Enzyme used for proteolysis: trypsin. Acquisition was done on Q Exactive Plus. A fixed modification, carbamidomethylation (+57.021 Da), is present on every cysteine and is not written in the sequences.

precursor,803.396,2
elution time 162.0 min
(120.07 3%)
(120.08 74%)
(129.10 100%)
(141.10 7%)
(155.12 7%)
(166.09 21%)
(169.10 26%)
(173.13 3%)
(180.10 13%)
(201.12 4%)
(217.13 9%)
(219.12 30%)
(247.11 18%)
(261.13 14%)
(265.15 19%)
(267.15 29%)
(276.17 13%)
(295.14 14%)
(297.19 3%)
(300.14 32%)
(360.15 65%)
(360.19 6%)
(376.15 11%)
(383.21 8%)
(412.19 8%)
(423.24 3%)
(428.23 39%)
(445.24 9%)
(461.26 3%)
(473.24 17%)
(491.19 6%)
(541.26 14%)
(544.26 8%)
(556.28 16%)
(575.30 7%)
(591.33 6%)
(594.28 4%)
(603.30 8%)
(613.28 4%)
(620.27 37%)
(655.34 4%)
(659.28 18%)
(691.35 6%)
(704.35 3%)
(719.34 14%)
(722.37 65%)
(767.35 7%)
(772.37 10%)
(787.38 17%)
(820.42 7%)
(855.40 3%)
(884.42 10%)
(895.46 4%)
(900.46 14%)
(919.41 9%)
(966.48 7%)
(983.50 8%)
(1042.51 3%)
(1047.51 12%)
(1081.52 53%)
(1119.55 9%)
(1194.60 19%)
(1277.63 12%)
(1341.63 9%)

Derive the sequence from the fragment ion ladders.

Precursor record: m/z 803.396 | charge 2+ | neutral mass 1604.777 Da.

y series | from C-terminus | start H2O + H+ (19.018):
y1 166.09: +147.07 = F
y2 265.15: +99.06 = V
y3 412.19: +147.04 = M(+15.99)
y? 884.42: +472.23 = a gap of unknown composition
What is left from the last y ion to MH+: 721.36 = a gap of unknown composition

b series | from N-terminus | start H+ (1.007):
b2 295.14: +294.13 = possibly F + F
b3 423.24: +128.10 = K
b5 591.33: +168.09 = possibly A + P
b6 722.37: +131.04 = M
b8 966.48: +244.11 = possibly F + P, or L/I + M
b9 1081.52: +115.04 = D
b10 1194.60: +113.08 = L/I
b11 1341.63: +147.03 = M(+15.99)
Delta (MH+ - H2O - last b): 246.14 = possibly F + V

Putting the steps together: {294.13}K{168.09}M{244.11}DLM(+15.99)VF. This is not a full sequence. L stands for leucine or isoleucine, which have the same mass.

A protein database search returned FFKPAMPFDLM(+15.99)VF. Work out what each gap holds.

- FF: calculated 294.137, observed 294.13
- PA: calculated 168.090, observed 168.09
- PF: calculated 244.121, observed 244.11
Total: 1604.777 Da calculated, 1604.777 Da from the precursor.

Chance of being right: 99%
Interpreted peaks: 166.09 y1 | 265.15 y2 | 412.19 y3 | 884.42 y7 | 295.14 b2 | 423.24 b3 | 591.33 b5 | 722.37 b6 | 966.48 b8 | 1081.52 b9 | 541.26 b9++ | 1194.60 b10 | 1341.63 b11 | 820.42 y7-CH4SO | 1119.55 y10-CH4SO | 704.35 b6-H2O | 1277.63 b11-CH4SO | 267.15 a2 | 297.19 int. KPA | 300.14 int. PAM | 360.15 int. PFD | 360.19 int. LM(+15.99)V | 376.15 int. DLM(+15.99) | 428.23 int. KPAM | 473.24 int. PFDL | 491.19 int. MPFD | 544.26 int. PAMPF | 620.27 int. PFDLM(+15.99) | 659.28 int. PAMPFD | 719.34 int. PFDLM(+15.99)V | 120.08 imm(F)